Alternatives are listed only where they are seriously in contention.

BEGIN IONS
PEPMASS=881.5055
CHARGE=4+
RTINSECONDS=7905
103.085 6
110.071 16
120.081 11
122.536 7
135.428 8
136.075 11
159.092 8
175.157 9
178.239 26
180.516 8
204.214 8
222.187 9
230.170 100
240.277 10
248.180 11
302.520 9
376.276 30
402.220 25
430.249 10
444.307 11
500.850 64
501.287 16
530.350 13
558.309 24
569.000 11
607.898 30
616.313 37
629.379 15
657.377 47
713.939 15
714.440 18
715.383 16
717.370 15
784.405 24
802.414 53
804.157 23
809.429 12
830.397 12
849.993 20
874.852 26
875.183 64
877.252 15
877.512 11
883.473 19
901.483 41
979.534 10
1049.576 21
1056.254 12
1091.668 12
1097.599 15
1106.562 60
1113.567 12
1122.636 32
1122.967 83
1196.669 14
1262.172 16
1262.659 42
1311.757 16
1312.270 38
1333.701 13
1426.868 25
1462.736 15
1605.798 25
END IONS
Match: [TMT6plex]-GDVDVSVPDVEGEIK[TMT6plex]VPDVDIK[TMT6plex]GPK[TMT6plex] (prob. 99%)
PTMs: a TMT 6/10/11-plex tag on the N-terminus, a TMT 6/10/11-plex tag on K15, a TMT 6/10/11-plex tag on K22 and a TMT 6/10/11-plex tag on K25; Formula: C146[13C]16H268N32[15N]4O49; Precursor mass error: -2.1 ppm; Intensity explained: 50%; Protein: AHNAK nucleoprotein (AHNAK, A0ABI8ARF9); Location: 1260-1284; Neutral mass: 3521.993 Da; Order not shown by the fragments: G1-D2, P8-D9, V10-E11, G12-V16, V19-D20, G23-P24
Ion assignments:
230.17 intact tag
376.28 y1
402.22 b2
444.31 y4(2+)
500.85 y5(2+)
501.29 b3
530.35 y3
607.90 y7(2+)
616.31 b4
713.94 y9(2+)
714.44 y9(2+)+i
715.38 b5
784.41 b6-18
802.41 b6
804.16 y16(3+)
874.85 y18(3+)
875.18 y18(3+)+i
877.25 p-17(4+)
883.47 b7-18
901.48 b7
1091.67 y14(2+)
1097.60 b17(2+)
1113.57 b9
1262.17 b20(2+)
1426.87 y9

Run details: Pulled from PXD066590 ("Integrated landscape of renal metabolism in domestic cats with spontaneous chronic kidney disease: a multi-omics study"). Sampled organism(s): Felis catus. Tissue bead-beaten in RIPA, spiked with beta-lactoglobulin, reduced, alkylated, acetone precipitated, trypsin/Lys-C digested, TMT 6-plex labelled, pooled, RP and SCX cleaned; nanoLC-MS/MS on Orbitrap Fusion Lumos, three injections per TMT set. Conditions of this sample: material: kidney medulla. Protease used: trypsin. Spectra from Orbitrap Fusion Lumos.